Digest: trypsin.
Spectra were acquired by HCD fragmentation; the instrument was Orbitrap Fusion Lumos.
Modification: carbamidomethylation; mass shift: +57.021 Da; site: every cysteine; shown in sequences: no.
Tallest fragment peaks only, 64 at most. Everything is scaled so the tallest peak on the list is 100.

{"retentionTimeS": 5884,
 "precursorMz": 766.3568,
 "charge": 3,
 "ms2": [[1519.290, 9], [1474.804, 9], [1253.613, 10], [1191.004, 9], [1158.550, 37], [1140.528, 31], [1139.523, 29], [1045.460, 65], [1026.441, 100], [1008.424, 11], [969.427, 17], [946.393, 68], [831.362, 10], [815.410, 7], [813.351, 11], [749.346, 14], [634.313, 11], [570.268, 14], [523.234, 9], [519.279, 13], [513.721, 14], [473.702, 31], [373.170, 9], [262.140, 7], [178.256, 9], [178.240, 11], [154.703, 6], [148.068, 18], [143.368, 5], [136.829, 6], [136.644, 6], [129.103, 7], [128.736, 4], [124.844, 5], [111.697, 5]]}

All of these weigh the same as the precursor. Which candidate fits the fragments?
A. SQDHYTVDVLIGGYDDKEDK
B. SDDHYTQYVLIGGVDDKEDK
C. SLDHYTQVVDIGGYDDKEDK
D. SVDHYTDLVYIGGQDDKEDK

Choose A, SQDHYTVDVLIGGYDDKEDK. Count the b and y ions that match: 15 for A, 4 for B, 10 for C and 4 for D.

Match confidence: very strong
Fragment annotation: y1-H2O = 129.103, y2 = 262.140, y3-H2O = 373.170, b8^2+ = 473.702, y9^2+ = 513.721, y4 = 519.279, b9^2+ = 523.234, y10^2+ = 570.268, y5 = 634.313, y6 = 749.346, b7-H2O = 813.351, b7 = 831.362, b8 = 946.393, y8 = 969.427, y9-H2O = 1008.424, y9 = 1026.441, b9 = 1045.460, y10 = 1139.523, b10-H2O = 1140.528, b10 = 1158.550, b11-H2O = 1253.613